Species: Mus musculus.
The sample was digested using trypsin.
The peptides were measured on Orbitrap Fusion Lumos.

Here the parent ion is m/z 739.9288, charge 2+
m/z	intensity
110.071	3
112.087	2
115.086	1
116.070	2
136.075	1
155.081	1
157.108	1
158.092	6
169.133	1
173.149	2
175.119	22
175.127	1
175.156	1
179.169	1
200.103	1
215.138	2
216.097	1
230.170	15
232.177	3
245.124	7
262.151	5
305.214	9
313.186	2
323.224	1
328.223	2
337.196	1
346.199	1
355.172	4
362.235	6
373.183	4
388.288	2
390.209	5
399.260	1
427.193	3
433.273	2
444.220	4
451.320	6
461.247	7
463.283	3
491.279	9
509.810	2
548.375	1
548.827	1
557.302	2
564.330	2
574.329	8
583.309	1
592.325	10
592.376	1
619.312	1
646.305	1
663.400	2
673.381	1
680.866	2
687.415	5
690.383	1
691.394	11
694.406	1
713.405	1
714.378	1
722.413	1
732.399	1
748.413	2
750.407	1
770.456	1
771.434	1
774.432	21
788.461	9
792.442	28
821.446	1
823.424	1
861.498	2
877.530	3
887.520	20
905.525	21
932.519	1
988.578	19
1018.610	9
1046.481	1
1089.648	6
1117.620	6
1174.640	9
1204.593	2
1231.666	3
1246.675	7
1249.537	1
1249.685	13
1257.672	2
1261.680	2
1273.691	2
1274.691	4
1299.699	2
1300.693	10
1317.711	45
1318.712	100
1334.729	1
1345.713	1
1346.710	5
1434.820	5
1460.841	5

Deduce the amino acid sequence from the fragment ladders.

Converting the precursor at m/z 739.9288 (2+) to neutral mass gives 1477.843 Da.

Series: y; read from: C-terminus; start: water plus a proton (19.018):
y1 175.119: +156.101 = R
y2 262.151: +87.032 = S
y3 390.209: +128.058 = Q
y4 461.247: +71.038 = A
y5 574.329: +113.082 = L/I
y6 687.415: +113.086 = L/I
y7 788.461: +101.046 = T
y9 988.578: +200.117 = possibly L/I + S, or T + V (order not shown)
y10 1117.620: +129.042 = E
Last y ion to whole peptide (MH+): 361.23 = G with the terminal +304.21

b series, read from the N-terminus, starting from a proton (1.007):
b1 362.235: +361.228 = G with the terminal +304.21
b2 491.279: +129.044 = E
b3 592.325: +101.046 = T
b4 691.394: +99.069 = V
b5 792.442: +101.048 = T
b6 905.525: +113.083 = L/I
b7 1018.610: +113.085 = L/I
b8 1089.648: +71.038 = A
From: last b ion; to: whole peptide (MH+ - H2O); difference: 371.19 = an unread stretch

The peptide assignment is [TMTpro]-GETVTILAQSR, for which the calculated mass is 1477.842 Da. The mass differences alone cannot distinguish L from I.

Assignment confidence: confident, 99%
Assignments: 112.087: imm. R-NH3, 157.108: y1-H2O, 158.092: y1-NH3, 175.119: y1, 200.103: int. AQ, 215.138: int. TI, 216.097: int. QS, 245.124: y2-NH3, 262.151: y2, 305.214: intact tag, 313.186: int. LAQ, 328.223: int. TIL, 362.235: b1, 373.183: y3-NH3, 390.209: y3, 399.260: int. TILA, 444.220: y4-NH3, 461.247: y4, 463.283: a2, 491.279: b2, 557.302: y5-NH3, 564.330: a3, 574.329: y5, 592.325: b3, 663.400: a4, 673.381: b4-H2O, 687.415: y6, 691.394: b4, 770.456: y7-H2O, 771.434: y7-NH3, 774.432: b5-H2O, 788.461: y7, 792.442: b5, 877.530: a6, 905.525: b6, 988.578: y9, 1018.610: b7, 1089.648: b8, 1117.620: y10